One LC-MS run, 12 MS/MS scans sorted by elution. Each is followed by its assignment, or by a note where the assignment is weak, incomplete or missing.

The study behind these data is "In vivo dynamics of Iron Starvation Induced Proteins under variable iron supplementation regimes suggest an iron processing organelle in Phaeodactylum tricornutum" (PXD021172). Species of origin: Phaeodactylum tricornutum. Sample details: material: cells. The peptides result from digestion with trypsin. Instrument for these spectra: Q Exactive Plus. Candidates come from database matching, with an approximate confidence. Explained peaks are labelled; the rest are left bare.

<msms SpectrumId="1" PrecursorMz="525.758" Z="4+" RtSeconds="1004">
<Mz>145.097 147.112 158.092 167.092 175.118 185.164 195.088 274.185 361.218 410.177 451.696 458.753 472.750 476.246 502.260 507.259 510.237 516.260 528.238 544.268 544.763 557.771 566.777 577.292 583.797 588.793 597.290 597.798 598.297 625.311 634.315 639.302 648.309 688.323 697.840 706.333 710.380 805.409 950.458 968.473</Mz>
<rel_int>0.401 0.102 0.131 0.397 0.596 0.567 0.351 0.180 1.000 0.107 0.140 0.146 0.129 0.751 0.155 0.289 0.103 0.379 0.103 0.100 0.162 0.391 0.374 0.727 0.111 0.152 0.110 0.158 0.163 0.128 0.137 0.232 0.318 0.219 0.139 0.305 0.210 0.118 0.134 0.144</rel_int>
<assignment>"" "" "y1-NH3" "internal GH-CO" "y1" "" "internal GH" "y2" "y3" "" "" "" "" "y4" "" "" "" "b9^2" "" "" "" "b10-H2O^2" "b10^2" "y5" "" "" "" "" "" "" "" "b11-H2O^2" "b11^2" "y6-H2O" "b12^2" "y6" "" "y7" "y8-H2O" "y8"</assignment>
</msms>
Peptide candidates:
1. [Carbamidomethyl]-LVGHTSQNHTYVETDSVR: tentative, 45%
2. LVGHTSQNH[Carbamidomethyl]TYVETDSVR: doubtful, 15%
3. LVGH[Carbamidomethyl]TSQNHTYVETDSVR: doubtful, 15%

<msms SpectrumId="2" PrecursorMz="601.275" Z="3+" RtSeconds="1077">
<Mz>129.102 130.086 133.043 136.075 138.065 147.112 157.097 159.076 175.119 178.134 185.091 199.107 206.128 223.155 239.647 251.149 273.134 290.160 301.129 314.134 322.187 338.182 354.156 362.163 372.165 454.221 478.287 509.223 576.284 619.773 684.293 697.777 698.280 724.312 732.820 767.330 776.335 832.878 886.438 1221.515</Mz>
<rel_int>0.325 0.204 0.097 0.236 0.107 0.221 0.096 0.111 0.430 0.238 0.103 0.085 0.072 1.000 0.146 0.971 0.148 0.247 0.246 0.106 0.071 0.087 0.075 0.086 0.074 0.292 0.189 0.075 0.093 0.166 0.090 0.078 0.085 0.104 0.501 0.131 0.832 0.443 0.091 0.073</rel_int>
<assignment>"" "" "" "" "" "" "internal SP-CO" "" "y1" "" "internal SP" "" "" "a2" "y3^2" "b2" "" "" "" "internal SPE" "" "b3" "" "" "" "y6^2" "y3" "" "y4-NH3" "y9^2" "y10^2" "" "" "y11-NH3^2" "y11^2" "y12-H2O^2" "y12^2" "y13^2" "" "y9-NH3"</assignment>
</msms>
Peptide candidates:
1. HLSPESEDE[Carbamidomethyl]QDFRR: tentative, 50%
2. HLSPESEDEQD[Carbamidomethyl]FRR: doubtful, 15%

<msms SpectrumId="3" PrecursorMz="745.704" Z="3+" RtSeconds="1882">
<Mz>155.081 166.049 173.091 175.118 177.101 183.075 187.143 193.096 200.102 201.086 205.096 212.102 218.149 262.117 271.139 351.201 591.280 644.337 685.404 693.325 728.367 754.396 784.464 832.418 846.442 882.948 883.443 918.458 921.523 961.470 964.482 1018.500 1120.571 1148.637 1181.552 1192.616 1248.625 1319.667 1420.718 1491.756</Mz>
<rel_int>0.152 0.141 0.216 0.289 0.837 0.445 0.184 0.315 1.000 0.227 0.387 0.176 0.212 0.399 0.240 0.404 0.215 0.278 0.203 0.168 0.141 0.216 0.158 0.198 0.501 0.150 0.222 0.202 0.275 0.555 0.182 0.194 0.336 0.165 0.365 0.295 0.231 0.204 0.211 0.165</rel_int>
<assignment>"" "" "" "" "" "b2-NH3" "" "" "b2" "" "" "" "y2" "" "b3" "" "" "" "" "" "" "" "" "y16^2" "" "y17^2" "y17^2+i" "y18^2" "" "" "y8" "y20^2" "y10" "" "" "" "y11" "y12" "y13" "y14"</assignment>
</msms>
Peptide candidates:
1. AQAEATTAATAQGVADRE[Carbamidomethyl]AFAK: doubtful, 35%
2. AQAEATTAATAQGVAD[Carbamidomethyl]REAFAK: doubtful, 35%

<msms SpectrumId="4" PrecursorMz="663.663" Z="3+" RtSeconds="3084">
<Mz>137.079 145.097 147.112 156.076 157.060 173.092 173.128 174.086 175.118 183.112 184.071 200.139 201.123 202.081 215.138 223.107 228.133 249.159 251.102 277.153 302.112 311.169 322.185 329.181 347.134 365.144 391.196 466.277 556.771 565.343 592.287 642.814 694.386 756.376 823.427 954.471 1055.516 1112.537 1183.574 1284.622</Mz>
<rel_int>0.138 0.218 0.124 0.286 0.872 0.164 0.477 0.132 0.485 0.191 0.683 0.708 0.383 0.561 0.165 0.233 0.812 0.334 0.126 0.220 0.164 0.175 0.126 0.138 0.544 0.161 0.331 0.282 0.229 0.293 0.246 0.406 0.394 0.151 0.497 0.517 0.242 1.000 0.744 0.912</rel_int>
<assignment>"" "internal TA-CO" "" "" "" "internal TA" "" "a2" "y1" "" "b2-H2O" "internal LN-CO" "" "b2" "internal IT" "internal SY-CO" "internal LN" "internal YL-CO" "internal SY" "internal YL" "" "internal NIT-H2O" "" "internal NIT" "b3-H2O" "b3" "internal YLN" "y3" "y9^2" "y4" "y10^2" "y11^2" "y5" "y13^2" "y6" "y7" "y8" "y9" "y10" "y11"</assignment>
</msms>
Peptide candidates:
1. [Carbamidomethyl]-GSYLNITAGTMEEVYKR: leaning, 70%

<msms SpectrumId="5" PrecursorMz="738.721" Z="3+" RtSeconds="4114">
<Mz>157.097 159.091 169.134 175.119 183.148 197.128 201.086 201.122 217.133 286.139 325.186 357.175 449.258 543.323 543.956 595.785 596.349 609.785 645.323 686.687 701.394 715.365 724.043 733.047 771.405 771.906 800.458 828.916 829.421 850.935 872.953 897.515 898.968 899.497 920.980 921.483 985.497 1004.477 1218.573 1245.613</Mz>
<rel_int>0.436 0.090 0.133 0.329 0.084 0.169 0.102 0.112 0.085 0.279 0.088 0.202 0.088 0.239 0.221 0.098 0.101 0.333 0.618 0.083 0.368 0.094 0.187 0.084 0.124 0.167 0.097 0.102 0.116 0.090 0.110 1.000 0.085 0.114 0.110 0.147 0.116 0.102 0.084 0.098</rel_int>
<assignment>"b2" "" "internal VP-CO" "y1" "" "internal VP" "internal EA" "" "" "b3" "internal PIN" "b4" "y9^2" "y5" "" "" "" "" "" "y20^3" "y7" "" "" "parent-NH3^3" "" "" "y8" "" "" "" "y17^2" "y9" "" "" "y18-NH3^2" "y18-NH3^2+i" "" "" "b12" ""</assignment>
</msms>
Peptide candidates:
1. GVEAIDLGTPINVPVGTPTLGR with a calcium ion in place of two protons (+37.947 Da) (unlocalised): tentative, 40%

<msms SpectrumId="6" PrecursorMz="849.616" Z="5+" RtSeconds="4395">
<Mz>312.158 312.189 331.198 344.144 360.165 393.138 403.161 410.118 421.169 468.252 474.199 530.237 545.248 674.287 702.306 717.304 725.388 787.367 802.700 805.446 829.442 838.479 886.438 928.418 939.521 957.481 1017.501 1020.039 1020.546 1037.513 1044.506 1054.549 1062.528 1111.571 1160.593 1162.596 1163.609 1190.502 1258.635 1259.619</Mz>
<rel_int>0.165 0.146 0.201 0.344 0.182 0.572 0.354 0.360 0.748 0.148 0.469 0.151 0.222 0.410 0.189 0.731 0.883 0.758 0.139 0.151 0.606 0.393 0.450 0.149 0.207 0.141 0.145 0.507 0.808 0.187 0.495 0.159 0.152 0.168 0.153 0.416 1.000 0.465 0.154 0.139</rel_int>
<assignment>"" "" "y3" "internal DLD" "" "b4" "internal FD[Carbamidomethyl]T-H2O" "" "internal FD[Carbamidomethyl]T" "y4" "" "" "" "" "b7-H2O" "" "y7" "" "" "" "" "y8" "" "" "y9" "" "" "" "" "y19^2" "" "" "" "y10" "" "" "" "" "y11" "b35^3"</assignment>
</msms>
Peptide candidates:
1. GGYDLDVSELFDGNNKFIADKLAGDPAYFD[Carbamidomethyl]TLGTVHSPK: doubtful, 25%

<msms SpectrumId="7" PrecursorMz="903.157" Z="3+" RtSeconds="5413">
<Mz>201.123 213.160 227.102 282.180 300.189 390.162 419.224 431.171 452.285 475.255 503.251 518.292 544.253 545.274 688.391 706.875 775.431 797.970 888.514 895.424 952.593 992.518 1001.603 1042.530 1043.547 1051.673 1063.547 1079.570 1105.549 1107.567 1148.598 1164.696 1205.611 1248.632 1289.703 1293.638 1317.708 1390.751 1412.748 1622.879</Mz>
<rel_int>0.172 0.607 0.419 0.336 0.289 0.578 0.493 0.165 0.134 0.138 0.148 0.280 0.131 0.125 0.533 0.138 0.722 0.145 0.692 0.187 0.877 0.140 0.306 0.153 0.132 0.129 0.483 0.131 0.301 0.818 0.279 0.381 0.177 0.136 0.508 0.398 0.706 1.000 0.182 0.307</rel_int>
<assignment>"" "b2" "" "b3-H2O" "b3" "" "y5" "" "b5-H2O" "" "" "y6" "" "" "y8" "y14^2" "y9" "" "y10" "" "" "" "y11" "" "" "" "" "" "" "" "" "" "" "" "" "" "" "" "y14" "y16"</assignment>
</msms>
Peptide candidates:
1. VISLGIGDTTQPIPEYILSGLVGGASK plus a sodium ion in place of a proton (+21.982 Da), site not determined: tentative, 40%

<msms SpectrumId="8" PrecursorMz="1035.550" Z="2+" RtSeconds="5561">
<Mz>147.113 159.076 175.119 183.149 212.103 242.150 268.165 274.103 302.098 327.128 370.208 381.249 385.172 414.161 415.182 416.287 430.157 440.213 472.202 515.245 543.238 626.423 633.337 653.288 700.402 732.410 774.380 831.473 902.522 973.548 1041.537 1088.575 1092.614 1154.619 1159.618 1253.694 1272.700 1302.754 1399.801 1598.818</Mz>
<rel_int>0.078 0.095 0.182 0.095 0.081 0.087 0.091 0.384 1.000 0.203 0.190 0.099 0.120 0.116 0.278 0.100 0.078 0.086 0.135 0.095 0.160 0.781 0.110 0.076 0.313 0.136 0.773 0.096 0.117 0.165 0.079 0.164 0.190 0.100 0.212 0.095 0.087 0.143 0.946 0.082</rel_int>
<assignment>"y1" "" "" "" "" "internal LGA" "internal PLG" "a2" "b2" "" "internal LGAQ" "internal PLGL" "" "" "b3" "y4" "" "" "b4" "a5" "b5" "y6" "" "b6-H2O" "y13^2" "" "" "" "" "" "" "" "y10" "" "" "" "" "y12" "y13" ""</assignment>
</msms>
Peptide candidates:
1. [Carbamidomethyl]-DELGAQPPLGFFDPLGLVK: tentative, 40%
2. DE[Carbamidomethyl]LGAQPPLGFFDPLGLVK: doubtful, 15%
3. D[Carbamidomethyl]ELGAQPPLGFFDPLGLVK: doubtful, 15%

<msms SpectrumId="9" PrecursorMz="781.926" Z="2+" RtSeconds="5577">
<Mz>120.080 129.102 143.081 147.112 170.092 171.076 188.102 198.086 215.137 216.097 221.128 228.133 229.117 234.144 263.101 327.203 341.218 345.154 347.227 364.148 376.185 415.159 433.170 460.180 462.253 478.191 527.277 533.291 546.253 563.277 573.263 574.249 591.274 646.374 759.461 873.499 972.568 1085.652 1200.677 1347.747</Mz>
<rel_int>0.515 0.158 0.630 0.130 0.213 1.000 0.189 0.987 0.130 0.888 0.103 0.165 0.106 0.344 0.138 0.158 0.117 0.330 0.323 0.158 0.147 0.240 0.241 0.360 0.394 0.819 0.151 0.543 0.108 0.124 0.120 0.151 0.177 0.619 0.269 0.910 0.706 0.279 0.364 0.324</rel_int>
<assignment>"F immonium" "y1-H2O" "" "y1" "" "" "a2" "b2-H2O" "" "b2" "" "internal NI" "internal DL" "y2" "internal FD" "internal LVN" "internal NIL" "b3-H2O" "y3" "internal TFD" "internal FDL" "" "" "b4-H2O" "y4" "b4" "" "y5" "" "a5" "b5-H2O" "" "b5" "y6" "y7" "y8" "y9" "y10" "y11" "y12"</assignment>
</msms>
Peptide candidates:
1. [Carbamidomethyl]-GTFDLVNILADLSK: tentative, 45%

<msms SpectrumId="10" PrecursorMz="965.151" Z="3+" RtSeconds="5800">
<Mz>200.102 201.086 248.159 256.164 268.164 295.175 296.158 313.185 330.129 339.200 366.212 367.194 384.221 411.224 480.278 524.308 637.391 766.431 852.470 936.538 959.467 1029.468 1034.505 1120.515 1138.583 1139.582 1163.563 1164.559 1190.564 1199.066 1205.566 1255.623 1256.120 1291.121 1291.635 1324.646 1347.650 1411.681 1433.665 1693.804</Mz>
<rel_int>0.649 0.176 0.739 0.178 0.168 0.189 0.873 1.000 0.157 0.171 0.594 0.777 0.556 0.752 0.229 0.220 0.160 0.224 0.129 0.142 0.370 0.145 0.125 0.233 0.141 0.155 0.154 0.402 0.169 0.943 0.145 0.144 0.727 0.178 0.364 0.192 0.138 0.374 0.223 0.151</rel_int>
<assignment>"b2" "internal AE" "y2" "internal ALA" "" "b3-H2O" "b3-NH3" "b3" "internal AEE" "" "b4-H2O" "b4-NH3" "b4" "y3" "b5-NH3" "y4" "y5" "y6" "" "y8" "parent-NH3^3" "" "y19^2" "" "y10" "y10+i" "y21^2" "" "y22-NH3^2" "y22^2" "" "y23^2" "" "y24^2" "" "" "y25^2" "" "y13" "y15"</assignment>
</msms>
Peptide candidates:
1. QALAIAEEVSSTFLSGESDAVELLYTK and a sodium ion in place of a proton (+21.982 Da), position not fixed by the fragments: fairly confident, 90%

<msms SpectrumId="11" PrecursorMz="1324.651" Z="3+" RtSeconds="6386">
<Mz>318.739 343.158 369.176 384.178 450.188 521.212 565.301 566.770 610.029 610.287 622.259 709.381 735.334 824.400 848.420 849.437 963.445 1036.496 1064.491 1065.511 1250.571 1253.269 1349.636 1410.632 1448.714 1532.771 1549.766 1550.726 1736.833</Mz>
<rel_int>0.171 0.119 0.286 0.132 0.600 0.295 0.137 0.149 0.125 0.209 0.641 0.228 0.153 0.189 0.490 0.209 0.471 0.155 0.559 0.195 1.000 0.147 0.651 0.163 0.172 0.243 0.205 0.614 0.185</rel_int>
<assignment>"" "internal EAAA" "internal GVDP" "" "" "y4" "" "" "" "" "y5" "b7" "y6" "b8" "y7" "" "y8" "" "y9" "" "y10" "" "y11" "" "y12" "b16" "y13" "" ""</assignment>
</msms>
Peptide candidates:
1. ITPQP[Oxidation]GVDPVEAAAAVAGESSTATWTVVWTDLLTAC[Carbamidomethyl]DR: doubtful, 35%

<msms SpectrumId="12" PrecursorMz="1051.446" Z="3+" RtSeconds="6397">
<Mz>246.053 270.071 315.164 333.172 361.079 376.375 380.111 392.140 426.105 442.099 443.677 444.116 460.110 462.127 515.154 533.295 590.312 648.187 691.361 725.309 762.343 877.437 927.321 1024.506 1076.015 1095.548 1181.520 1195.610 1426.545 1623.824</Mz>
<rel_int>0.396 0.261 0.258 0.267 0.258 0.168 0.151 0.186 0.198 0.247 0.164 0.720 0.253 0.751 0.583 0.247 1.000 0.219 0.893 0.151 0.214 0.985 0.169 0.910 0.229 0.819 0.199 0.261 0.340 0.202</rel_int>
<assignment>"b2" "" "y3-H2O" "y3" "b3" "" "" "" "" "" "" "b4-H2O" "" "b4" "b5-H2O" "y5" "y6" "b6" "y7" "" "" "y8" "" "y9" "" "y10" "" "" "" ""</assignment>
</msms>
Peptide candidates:
1. [Formyl]-GC[Carbamidomethyl]DTADC[Carbamidomethyl]NDDAVHALDEAVAFWTGSLEGK: tentative, 40%